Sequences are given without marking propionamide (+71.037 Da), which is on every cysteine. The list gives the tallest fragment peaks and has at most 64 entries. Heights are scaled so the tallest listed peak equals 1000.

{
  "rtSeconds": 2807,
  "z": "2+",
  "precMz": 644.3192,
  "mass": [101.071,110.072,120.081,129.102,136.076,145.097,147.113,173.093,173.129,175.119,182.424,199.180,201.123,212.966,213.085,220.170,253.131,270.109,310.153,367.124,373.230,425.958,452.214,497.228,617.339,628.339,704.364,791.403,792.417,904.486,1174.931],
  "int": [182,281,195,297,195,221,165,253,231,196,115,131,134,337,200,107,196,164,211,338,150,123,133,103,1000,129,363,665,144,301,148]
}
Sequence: NGPDLSSPPLGPH - very strong, 99%
Molecular formula: C56H86N16O19
Monoisotopic mass: 1286.6255 Da
Intensity explained: 57%
Bond coverage: 6 of 12
Protein match: Cubilin (CUBN, F1MKV7)
Protein's organism: Bos taurus
Observed mass: 1286.624 Da
Peptide ends: one end was not made by the enzyme
Peak assignments: 253.131: y2+, 310.153: y3+, 617.339: y6+, 704.364: y7+, 791.403: y8+, 904.486: y9+, 497.228: b5+, 367.124: b4-NH3+, 173.129: LS-CO internal, 201.123: LS internal, 213.085: PD internal, 270.109: GPD internal, 110.072: H immonium

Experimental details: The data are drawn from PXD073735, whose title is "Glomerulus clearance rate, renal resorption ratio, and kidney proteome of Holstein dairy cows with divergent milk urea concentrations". Taxon: Bos taurus. Conditions of this sample: strain: German Holstein; material: kidney cortex and medulla; medium: total mixed ration, 15% crude protein. Cleaved with trypsin. Measurements were performed with Q Exactive HF as the instrument.